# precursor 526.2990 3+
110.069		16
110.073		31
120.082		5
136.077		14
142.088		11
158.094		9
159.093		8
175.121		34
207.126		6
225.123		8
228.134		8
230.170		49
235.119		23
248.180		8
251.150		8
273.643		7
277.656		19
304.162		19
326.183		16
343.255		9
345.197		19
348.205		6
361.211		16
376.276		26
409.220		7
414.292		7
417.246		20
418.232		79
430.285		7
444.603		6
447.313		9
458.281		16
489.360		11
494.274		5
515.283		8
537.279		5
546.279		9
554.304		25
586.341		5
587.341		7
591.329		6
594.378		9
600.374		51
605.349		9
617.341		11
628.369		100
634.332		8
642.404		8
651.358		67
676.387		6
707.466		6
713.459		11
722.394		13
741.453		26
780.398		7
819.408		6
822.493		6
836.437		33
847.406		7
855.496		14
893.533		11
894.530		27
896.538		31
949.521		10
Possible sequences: {"[TMT6plex]-MGPLINAPHLER": 0.99}
Mass error: -0.4 ppm | Backbone bonds with an ion: 11 of 11 | From protein: 4-trimethylaminobutyraldehyde dehydrogenase (Aldh9a1, Q9JLJ3) | Protein's organism: Rattus norvegicus | Measured neutral mass: 1575.875 Da | Residues the ladder does not order: none
What each peak is: 110.073 (imm H), 158.094 (y1-17), 175.121 (y1), 207.126 (int(PH-28)), 228.134 (int(IN)), 230.170 (tag ion), 235.119 (int(PH)), 251.150 (int(HL)), 277.656 (y4^2+), 304.162 (y2), 326.183 (y5^2+), 348.205 (int(PHL)), 361.211 (b1), 417.246 (y3), 418.232 (b2), 515.283 (b3), 537.279 (y4-17), 554.304 (y4), 600.374 (a4), 628.369 (b4), 634.332 (y5-17), 651.358 (y5), 713.459 (a5), 722.394 (y6), 741.453 (b5), 819.408 (y7-17), 836.437 (y7), 855.496 (b6), 949.521 (y8)

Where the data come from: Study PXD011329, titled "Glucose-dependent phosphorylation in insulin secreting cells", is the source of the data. Taxon: Rattus norvegicus. Sample conditions: strain: INS-1E; material: cell lysate; medium: Krebs-Ringer bicarbonate HEPES buffer; multiplexed conditions: high glucose 16.7 mM and low glucose 2.5 mM at 5, 30 and 60 min. Enzyme used for proteolysis: trypsin. Measured on LTQ Orbitrap Elite.